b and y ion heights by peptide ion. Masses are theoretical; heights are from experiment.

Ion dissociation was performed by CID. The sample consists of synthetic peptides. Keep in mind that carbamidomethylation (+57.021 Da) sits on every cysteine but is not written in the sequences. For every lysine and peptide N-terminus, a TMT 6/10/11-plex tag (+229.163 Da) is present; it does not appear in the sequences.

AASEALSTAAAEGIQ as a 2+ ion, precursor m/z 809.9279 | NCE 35
#1 317.182:14 <y3>
#2 446.225:21 <y4>
#3 517.262:36 <y5>
#4 588.319:57 <b4>
#5 659.356:36 <b5>
#6 760.384:21 <y8>
#7 772.440:93 <b6>
#8 847.416:36 <y9>
#9 859.472:36 <b7>
#10 960.520:36 <b8>
#11 1031.557:71 <b9>
#12 1102.594:100 <b10>
#13 1173.631:57 <b11>
#14 1302.674:71 <b12>
#15 1359.695:21 <b13>
#16 1472.779:21 <b14>

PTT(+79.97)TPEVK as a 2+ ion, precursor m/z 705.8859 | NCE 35
#1 376.276:39 <y1>
#2 401.747:1 <y5^2>
#3 428.271:7 <b2>
#4 475.344:36 <y2>
#5 492.254:2 <y6^2>
#6 542.778:4 <y7^2>
#7 604.387:7 <y3>
#8 609.285:5 <b3>
#9 701.440:4 <y4>
#10 710.332:1 <b4>
#11 802.487:100 <y5>
#12 936.428:5 <b6>
#13 983.501:2 <y6>
#14 1035.496:16 <b7>
#15 1084.549:2 <y7>

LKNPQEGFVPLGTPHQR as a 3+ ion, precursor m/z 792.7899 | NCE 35
#1 343.254:3 <b1>
#2 350.760:2 <b2^2>
#3 407.781:6 <b3^2>
#4 440.236:1 <y3>
#5 453.251:6 <y8^2>
#6 456.308:2 <b4^2>
#7 502.785:2 <y9^2>
#8 520.337:14 <b5^2>
#9 537.289:12 <y4>
#10 576.320:2 <y10^2>
#11 584.858:27 <b6^2>
#12 604.830:3 <y11^2>
#13 613.369:28 <b7^2>
#14 638.337:3 <y5>
#15 686.903:70 <b8^2>
#16 695.358:10 <y6>
#17 700.512:4 <b2>
#18 733.381:2 <y13^2>
#19 736.437:93 <b9^2>
#20 784.964:5 <b10^2>
#21 808.442:5 <y7>
#22 814.555:8 <b3>
#23 841.506:9 <b11^2>
#24 870.016:2 <b12^2>
#25 905.495:100 <y8>
#26 911.608:5 <b4>
#27 920.540:5 <b13^2>
#28 1004.564:9 <y9>
#29 1017.558:6 <y16^2>
#30 1037.596:2 <b15^2>
#31 1039.666:2 <b5>
#32 1101.625:11 <b16^2>
#33 1151.632:3 <y10>
#34 1168.709:1 <b6>
#35 1208.653:11 <y11>
#36 1225.730:1 <b7>
#37 1337.696:5 <y12>
#38 1372.799:3 <b8>
#39 1471.867:6 <b9>
#40 1562.807:2 <y14>

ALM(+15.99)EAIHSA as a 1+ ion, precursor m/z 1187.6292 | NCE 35
#1 414.291:2 <b2>
#2 427.230:1 <y4>
#3 498.267:1 <y5>
#4 561.327:3 <b3>
#5 627.310:2 <y6>
#6 690.369:12 <b4>
#7 761.406:35 <b5>
#8 774.345:3 <y7>
#9 874.491:75 <b6>
#10 887.429:4 <y8>
#11 1011.549:55 <b7>
#12 1098.582:100 <b8>

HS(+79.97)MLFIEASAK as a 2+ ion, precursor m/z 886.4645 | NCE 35
#1 367.229:22 <b1>
#2 367.716:3 <y5^2>
#3 376.276:54 <y1>
#4 447.313:19 <y2>
#5 463.214:5 <b5^2>
#6 519.756:2 <b6^2>
#7 534.227:29 <b2>
#8 554.334:2 <y8^2>
#9 584.277:6 <b7^2>
#10 605.382:40 <y4>
#11 619.796:2 <b8^2>
#12 663.312:3 <b9^2>
#13 665.268:7 <b3>
#14 698.830:100 <b10^2>
#15 703.354:3 <y10^2>
#16 734.425:54 <y5>
#17 778.352:44 <b4>
#18 847.509:84 <y6>
#19 925.420:28 <b5>
#20 994.577:71 <y7>
#21 1038.505:26 <b6>
#22 1107.661:47 <y8>
#23 1167.547:19 <b7>
#24 1238.584:81 <b8>
#25 1325.616:1 <b9>
#26 1396.653:13 <b10>
#27 1405.700:9 <y10>

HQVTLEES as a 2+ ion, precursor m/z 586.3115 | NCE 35
#1 235.092:2 <y2>
#2 348.206:5 <b4^2>
#3 364.135:2 <y3>
#4 367.229:3 <b1>
#5 404.748:5 <b5^2>
#6 469.269:50 <b6^2>
#7 477.219:2 <y4>
#8 495.288:5 <b2>
#9 533.790:100 <b7^2>
#10 578.267:4 <y5>
#11 594.356:15 <b3>
#12 677.335:2 <y6>
#13 695.404:14 <b4>
#14 805.394:1 <y7>
#15 808.488:23 <b5>
#16 937.530:19 <b6>

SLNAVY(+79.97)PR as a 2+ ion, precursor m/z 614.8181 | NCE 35
#1 175.119:7 <y1>
#2 272.172:43 <y2>
#3 317.202:33 <b1>
#4 343.157:5 <y5^2>
#5 400.179:5 <y6^2>
#6 430.286:36 <b2>
#7 456.721:1 <y7^2>
#8 515.201:49 <y3>
#9 544.329:90 <b3>
#10 685.307:49 <y5>
#11 714.435:100 <b5>
#12 799.350:79 <y6>
#13 912.434:39 <y7>
#14 957.464:95 <b6>
#15 1054.517:15 <b7>

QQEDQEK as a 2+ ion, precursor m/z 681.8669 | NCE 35
#1 358.229:17 <b1>
#2 376.276:23 <y1>
#3 439.227:5 <y5^2>
#4 486.287:14 <b2>
#5 505.318:10 <y2>
#6 615.330:32 <b3>
#7 633.377:83 <y3>
#8 730.357:100 <b4>
#9 748.404:23 <y4>
#10 858.415:6 <b5>
#11 877.446:15 <y5>
#12 987.458:35 <b6>
#13 1005.505:22 <y6>

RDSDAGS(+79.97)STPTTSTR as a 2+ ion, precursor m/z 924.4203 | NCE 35
#1 363.199:4 <y3>
#2 386.271:14 <b1>
#3 464.246:7 <y4>
#4 499.711:2 <b7^2>
#5 501.298:29 <b2>
#6 509.216:1 <y9^2>
#7 537.727:2 <y10^2>
#8 543.227:1 <b8^2>
#9 565.294:5 <y5>
#10 573.245:1 <y11^2>
#11 588.330:5 <b3>
#12 593.751:3 <b9^2>
#13 630.759:5 <y12^2>
#14 642.277:4 <b10^2>
#15 662.347:26 <y6>
#16 674.275:5 <y13^2>
#17 703.357:100 <b4>
#18 743.325:4 <b12^2>
#19 763.394:12 <y7>
#20 774.394:8 <b5>
#21 786.841:4 <b13^2>
#22 831.416:18 <b6>
#23 837.365:20 <b14^2>
#24 850.427:33 <y8>
#25 998.414:1 <b7>
#26 1017.425:2 <y9>
#27 1074.446:4 <y10>
#28 1085.446:1 <b8>
#29 1145.483:47 <y11>
#30 1186.494:4 <b9>
#31 1260.510:1 <y12>
#32 1347.542:35 <y13>
#33 1462.569:4 <y14>
#34 1673.722:2 <b14>

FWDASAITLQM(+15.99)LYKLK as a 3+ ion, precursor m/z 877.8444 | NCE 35
#1 376.276:40 <y1>
#2 377.239:20 <b1>
#3 489.360:20 <y2>
#4 678.345:100 <b3>
#5 836.414:20 <b5>
#6 846.618:40 <y3>
#7 907.451:20 <b6>
#8 977.594:80 <y13^2>
#9 1009.681:40 <y4>
#10 1020.535:40 <b7>
#11 1072.087:40 <b14^2>
#12 1122.765:20 <y5>
#13 1128.147:20 <y15^2>
#14 1128.629:60 <b15^2>

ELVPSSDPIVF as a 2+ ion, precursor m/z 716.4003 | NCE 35
#1 265.155:10 <y2>
#2 472.297:5 <b2>
#3 475.292:14 <y4>
#4 571.365:100 <b3>
#5 590.318:10 <y5>
#6 677.350:5 <y6>
#7 842.482:14 <b6>
#8 861.435:62 <y8>
#9 957.509:33 <b7>
#10 1167.646:29 <b9>